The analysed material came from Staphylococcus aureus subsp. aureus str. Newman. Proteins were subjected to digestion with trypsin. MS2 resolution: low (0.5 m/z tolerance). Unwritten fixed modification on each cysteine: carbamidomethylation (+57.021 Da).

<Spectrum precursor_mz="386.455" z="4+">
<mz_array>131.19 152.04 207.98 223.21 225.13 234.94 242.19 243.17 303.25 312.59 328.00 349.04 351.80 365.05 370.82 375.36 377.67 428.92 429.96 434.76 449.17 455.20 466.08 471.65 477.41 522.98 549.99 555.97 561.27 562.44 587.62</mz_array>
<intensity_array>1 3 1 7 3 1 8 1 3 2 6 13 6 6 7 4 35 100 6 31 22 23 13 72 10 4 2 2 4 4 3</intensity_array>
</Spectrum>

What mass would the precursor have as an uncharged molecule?
Neutral mass: 1541.791 Da; formula: (m/z − 1.00728) × 4.

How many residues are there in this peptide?
Peptide length = 12 residues.

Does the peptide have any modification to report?
None to report.

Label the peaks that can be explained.
- y3^2 +NRR, 223.21
- y5^2 +KE, 351.80
- y7^2 +ND, 466.08
- y8^2 +L, 522.98
- y8^3, 349.04
- y9^2 +E, 587.62
- y10^3 +Q, 434.76
- y11^3 +Q, 477.41
- b2 +LQ, 242.19
- b2-NH3, 225.13

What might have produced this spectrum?
LQQELNDKENRR (secure, 99%)

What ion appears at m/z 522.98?
m/z: 522.98 | Ion: y8^2 | Description: the last 8 residues (LNDKENRR), charge 2+

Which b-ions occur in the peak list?
b2.

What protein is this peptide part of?
Aminoacyltransferase FemB (femB, P0A0A8), residues 253 to 264; the same sequence is also encoded elsewhere (other genes: 2).

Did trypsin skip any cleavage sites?
Yes, 2: after K8 and R11.